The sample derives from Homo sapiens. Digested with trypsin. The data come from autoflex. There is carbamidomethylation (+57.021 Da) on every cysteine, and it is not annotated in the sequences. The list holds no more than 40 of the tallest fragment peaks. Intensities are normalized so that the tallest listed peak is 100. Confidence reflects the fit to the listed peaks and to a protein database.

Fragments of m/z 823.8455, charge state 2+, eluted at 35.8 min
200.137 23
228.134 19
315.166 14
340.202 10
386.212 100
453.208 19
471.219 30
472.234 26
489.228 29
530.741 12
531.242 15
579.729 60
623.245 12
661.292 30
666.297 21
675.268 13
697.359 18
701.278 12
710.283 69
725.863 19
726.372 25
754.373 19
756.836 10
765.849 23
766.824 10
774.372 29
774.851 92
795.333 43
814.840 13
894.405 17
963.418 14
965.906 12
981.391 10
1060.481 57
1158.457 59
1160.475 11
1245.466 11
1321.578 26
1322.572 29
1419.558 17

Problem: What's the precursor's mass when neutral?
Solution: M = (m/z − 1.00728) × 2 = 1645.676 Da.

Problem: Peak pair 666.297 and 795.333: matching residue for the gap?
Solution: The gap amounts to 129.036; the matching residue is glutamate (E) at residue mass 129.043.

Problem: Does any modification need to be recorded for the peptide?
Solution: Yes, the peptide has phosphorylation on S7 and phosphorylation on S10.

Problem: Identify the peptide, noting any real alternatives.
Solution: NISSSPS(ph)VES(ph)LPGGR
Conf.: near certain, 99%

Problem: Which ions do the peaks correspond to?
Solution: 200.137: a2, 228.134: b2, 315.166: b3, 386.212: y4, 471.219: b5-H2O, 489.228: b5, 530.741: y10-H3PO4++, 531.242: y10-H3PO4++ iso1, 579.729: y10++, 623.245: y11++, 661.292: y13-H3PO4++, 666.297: y6, 697.359: y7-H3PO4, 701.278: y13-H2O++, 710.283: y13++, 754.373: b8-H3PO4, 766.824: y14++, 774.851: precursor-H3PO4++, 795.333: y7, 814.840: precursor-H2O++, 894.405: y8, 963.418: y9-H3PO4, 981.391: b9, 1060.481: y10-H3PO4, 1158.457: y10, 1321.578: y13-H3PO4, 1322.572: y13-H3PO4 iso1, 1419.558: y13

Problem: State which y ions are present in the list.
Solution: y4, y6, y7, y8, y10, y11, y13 and y14.

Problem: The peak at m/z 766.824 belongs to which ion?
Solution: m/z 766.824 corresponds to y14++, i.e. the last 14 residues (ISSSPSVESLPGGR), charge 2+.